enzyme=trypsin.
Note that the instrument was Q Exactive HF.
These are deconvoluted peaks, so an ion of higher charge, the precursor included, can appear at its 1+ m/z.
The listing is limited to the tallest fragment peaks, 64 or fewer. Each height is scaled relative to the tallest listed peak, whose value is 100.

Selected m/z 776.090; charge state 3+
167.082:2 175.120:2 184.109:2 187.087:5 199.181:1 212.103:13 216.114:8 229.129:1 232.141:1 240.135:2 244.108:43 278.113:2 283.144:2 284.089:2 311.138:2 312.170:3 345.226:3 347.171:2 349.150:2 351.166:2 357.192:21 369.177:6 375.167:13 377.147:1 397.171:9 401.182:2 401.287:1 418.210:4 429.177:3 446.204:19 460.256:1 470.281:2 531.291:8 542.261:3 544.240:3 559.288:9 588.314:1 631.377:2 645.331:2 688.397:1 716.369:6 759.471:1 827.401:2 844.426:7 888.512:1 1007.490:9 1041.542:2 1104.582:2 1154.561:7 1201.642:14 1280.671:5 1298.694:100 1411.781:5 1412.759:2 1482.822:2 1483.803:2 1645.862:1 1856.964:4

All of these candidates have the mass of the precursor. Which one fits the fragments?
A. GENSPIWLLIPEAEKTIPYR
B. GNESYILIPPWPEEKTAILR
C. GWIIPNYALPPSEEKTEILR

C fits best. Matching the b and y ions to the spectrum gives 1 for A, 3 for B and 16 for C.

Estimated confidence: 0.90
Fragment assignments:
1298.694: y11
244.108: b2
357.192: b3
446.204: internal PNYA
1201.642: y10
375.167: internal PNY
212.103: internal PN
559.288: internal PNYAL
216.114: a2
844.426: b7
1280.671: y11-H2O
1411.781: y12
1856.964: y16
1482.822: y13
349.150: internal NYA
175.120: y1
278.113: internal NY
631.377: y5
827.401: b7-NH3
1104.582: y9
184.109: internal PN-CO
470.281: b4
888.512: y7
759.471: y6
1645.862: y14
401.287: y3